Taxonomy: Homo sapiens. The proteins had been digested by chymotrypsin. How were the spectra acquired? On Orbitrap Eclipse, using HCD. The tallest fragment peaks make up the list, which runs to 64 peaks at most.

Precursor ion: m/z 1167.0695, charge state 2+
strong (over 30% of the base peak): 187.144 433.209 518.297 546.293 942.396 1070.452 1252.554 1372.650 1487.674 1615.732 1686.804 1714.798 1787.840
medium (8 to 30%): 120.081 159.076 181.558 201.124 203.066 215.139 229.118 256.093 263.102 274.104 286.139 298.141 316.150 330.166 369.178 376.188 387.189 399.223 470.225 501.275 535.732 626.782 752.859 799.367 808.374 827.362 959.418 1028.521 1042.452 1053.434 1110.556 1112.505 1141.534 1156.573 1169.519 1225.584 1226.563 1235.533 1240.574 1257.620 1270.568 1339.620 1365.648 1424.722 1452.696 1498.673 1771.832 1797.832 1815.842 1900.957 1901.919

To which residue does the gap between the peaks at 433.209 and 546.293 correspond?
The step is 113.084; leucine or isoleucine (L/I) has residue mass 113.084 and matches it.

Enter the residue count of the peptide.
21 residues.

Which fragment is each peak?
* 1787.840 = y16
* 263.102 = b2
* 376.188 = b3
* 433.209 = b4
* 546.293 = b5
* 1028.521 = b9
* 1156.573 = b10
* 1257.620 = b11
* 1372.650 = b12
* 1487.674 = b13
* 1615.732 = b14
* 808.374 = b14++
* 1714.798 = b15
* 1815.842 = b16
* 387.189 = y4-H2O
* 799.367 = b14-H2O++
* 1797.832 = b16-H2O
* 518.297 = a5
* 1686.804 = a15
* 256.093 = int DSA-H2O
* 274.104 = int DSA
* 286.139 = int DLG
* 298.141 = int IDS-H2O
* 316.150 = int IDS
* 330.166 = int TID
* 399.223 = int DLGL
* 120.081 = immonium F

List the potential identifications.
FDLGLPNRDQTDDQVTIDSAL (99%)

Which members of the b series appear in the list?
b2, b3, b4, b5, b9, b10, b11, b12, b13, b14, b15 and b16.

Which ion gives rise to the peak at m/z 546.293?
The ion b5 gives the peak at m/z 546.293; it corresponds to the first 5 residues (FDLGL), charge 1+.

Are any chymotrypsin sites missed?
2 (after F1 and L3).